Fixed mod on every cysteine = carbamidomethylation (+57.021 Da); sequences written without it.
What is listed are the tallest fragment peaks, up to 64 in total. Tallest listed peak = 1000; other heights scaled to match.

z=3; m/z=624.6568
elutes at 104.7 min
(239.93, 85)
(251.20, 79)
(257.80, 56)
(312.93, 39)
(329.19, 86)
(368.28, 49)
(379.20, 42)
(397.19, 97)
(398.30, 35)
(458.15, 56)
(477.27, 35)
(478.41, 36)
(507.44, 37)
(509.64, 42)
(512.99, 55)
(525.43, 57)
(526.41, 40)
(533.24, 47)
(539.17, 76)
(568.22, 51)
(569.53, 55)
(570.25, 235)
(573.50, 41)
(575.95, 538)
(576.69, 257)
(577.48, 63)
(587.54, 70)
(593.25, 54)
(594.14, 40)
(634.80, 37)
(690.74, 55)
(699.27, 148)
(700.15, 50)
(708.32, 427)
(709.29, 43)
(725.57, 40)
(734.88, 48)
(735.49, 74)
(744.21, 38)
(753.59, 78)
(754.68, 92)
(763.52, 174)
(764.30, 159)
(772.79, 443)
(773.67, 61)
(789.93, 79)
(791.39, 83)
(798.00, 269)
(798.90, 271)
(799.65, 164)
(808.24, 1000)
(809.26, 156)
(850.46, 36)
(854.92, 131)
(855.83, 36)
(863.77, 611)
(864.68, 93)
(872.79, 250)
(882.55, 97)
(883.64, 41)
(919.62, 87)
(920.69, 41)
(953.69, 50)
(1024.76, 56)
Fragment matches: y14^2+ (808.24), b15^2+ (863.77), b15^3+ or y15-18^3+ (575.95), y13^2+ (772.79), y12^2+ (708.32), b14-18^2+ (798.00), y13-18^2+ (763.52), y12-18^2+ or y12-17^2+ (699.27), y7 (882.55), y3 (397.19), b8 (919.62), b3 (329.19), y6 (753.59), y6-18 (735.49), y4 (525.43), b4 (458.15), y9 (1024.76), y9^2+ (512.99), y8 (953.69), b8 13C (920.69), y7 13C (883.64), y8^2+ (477.27), y3 13C (398.30)
Best candidate: [+42.0106]-SQAEFDKAAEEVKHLK
Confidence in the match: 0.99
Also possible: none
PTMs: acetylation on the N-terminus
Molecular formula: C82H130N22O28
Calculated mass: 1870.9425 Da
Error: +3.2 ppm
Bonds covered: 10 of 15
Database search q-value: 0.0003

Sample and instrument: Organism(s): Bos taurus. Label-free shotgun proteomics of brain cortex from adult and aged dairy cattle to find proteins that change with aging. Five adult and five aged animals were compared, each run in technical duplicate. Conditions of this sample: material: brain cortex; health: healthy; treatment: adult (7-12 years). Digestion of the proteins employed trypsin. The peptide ions were fragmented by CID; the mass spectrometer was LTQ Orbitrap. Expect fragment mass errors of up to 0.5 m/z.